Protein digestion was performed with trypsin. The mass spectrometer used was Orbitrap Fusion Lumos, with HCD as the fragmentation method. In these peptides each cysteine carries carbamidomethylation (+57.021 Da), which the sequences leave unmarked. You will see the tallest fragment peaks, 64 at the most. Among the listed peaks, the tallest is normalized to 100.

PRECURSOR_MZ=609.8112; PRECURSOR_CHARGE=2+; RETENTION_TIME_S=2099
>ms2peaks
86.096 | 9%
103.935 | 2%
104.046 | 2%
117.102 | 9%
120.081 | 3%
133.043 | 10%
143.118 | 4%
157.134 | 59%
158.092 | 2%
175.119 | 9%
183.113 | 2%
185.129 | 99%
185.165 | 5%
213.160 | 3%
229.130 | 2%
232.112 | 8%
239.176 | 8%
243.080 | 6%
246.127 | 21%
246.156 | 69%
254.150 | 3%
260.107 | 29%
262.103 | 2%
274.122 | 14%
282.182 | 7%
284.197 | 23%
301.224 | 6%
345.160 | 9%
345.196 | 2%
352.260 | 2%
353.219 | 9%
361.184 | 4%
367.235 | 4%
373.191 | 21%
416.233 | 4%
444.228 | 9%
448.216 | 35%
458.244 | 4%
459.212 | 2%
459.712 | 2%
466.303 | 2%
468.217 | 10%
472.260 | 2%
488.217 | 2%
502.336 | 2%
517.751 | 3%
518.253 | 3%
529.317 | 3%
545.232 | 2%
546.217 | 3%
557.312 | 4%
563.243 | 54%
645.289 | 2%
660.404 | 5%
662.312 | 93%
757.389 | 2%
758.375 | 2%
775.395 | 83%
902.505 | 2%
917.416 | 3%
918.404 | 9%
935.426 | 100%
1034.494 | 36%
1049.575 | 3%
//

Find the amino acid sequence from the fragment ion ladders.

Neutral mass 1217.608 Da (precursor m/z 609.8112, 2+).

Reading the y ions from the C-terminus, with water plus a proton (19.018) as the start:
y1 175.119: +156.101 = R
y2 246.156: +71.037 = A
y3 361.184: +115.028 = D
y4 448.216: +87.032 = S
y5 563.243: +115.027 = D
y6 662.312: +99.069 = V
y7 775.395: +113.083 = L/I
y8 935.426: +160.031 = C(+57.02)
y9 1034.494: +99.068 = V
Intact peptide (MH+) less the final y ion: 184.12 = tentatively A + L/I, order unknown

b ions read from the N-terminal end; the starting point is a proton (1.007):
b2 185.129: +184.122 = tentatively A + L/I, order unknown
b3 284.197: +99.068 = V
b4 444.228: +160.031 = C(+57.02)
b5 557.312: +113.084 = L/I

What the steps support is (184.122 Da)VCLVDSDAR; they leave the rest open. I and L are not distinguished.

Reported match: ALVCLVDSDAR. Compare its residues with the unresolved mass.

- AL: calculated 184.121, observed 184.122
Whole peptide: calculated 1217.607 Da, measured 1217.608.

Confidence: near certain
Peak annotations:
86.096: L/I immonium
133.043: C(cam) immonium
157.134: a2
158.092: y1-NH3
175.119: y1
185.129: b2
185.165: int LV-CO
213.160: int LV
229.130: y2-NH3
232.112: int VC-CO
246.127: int CL-CO
246.156: y2
260.107: int VC
274.122: int CL
284.197: b3
361.184: y3
373.191: int LVC
416.233: a4
444.228: b4
448.216: y4
459.212: y8-H2O²⁺
459.712: y8-H2O²⁺ isotope
468.217: y8²⁺
472.260: int VCLV
488.217: int CLVD
517.751: y9²⁺
518.253: y9²⁺ isotope
529.317: a5
545.232: y5-H2O
546.217: y5-NH3
557.312: b5
563.243: y5
645.289: y6-NH3
662.312: y6
757.389: y7-H2O
758.375: y7-NH3
775.395: y7
917.416: y8-H2O
918.404: y8-NH3
935.426: y8
1034.494: y9
Probable co-eluting peptide: AVFNQGTITIR, charge 2, m/z 610.34; its peaks: y4 502.336, y6 660.404, y8 902.505, y9 1049.575